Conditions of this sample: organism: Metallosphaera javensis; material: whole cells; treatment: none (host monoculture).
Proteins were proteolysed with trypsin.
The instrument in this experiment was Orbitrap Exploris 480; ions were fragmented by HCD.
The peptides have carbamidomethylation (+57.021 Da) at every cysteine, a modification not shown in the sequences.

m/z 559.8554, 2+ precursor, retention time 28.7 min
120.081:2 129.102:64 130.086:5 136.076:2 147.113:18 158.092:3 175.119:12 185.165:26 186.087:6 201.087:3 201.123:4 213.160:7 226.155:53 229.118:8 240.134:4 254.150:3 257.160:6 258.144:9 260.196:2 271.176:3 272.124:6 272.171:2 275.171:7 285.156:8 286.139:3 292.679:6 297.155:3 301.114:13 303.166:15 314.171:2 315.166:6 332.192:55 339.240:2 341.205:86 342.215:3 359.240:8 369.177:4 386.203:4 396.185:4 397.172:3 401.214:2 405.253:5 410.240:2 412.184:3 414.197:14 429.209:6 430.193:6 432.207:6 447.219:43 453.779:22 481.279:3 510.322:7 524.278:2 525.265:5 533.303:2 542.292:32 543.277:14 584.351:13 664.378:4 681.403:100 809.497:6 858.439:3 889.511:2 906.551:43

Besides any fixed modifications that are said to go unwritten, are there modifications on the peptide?
No modifications to list.

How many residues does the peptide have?
It has 10 residues.

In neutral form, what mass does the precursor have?
Result 1117.696 Da; calc: (m/z − 1.00728) × 2.

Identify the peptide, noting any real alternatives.
1. VLPKPPSKPR: 0.99

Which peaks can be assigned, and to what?
  175.119 y1
  272.171 y2
  584.351 y5
  292.679 y5^2+
  681.403 y6
  341.205 y6^2+
  809.497 y7
  405.253 y7^2+
  906.551 y8
  453.779 y8^2+
  510.322 y9^2+
  213.160 b2
  158.092 y1-NH3
  664.378 y6-NH3
  185.165 a2
  226.155 PK internal
  339.240 LPK internal
  410.240 KPPS internal